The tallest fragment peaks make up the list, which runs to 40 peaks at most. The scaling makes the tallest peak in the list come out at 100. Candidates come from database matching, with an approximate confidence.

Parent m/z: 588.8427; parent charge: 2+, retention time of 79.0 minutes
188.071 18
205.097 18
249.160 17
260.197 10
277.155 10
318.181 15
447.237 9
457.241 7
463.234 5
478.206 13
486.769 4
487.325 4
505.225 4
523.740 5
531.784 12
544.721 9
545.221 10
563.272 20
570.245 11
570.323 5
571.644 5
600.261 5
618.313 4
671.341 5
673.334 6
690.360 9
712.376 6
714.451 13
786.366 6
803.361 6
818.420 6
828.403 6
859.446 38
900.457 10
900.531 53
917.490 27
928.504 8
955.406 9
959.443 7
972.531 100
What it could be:
1. YLWNLQVKL | 0.99
Modified residues: none; Formula: C58H89N13O13; Theoretical neutral mass: 1175.6703 Da; Matched intensity: 32%; Cleavages seen: 5 of 8; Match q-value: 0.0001; Protein: Regulator of MON1-CCZ1 complex (RMC1, Q96DM3); Organism: Homo sapiens; Observed mass: 1175.671 Da; Residues whose order the peaks leave open: Y1-L2, N4-L5, K8-L9
Annotation: 260.197 = y2 +KL; 487.325 = y4 +QV; 714.451 = y6 +NL; 900.531 = y7 +W; 277.155 = b2 +YL; 463.234 = b3 +W; 690.360 = b5 +NL; 818.420 = b6 +Q; 917.490 = b7 +V; 673.334 = b5-NH3; 900.457 = b7-NH3; 249.160 = a2
Probably mixed in: TFINHVFIW/2 at m/z 588.81, with 205.097 = y1; 318.181 = y2; 712.376 = b6; 859.446 = b7; 928.504 = y7; 972.531 = b8

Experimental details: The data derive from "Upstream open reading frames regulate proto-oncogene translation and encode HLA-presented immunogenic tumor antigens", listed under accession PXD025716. The specimen is from Homo sapiens. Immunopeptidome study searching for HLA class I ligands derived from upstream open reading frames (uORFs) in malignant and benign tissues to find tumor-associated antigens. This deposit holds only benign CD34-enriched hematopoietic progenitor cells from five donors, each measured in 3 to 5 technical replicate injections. The analysis was done without digesting the sample with a protease. Precursors were fragmented using CID.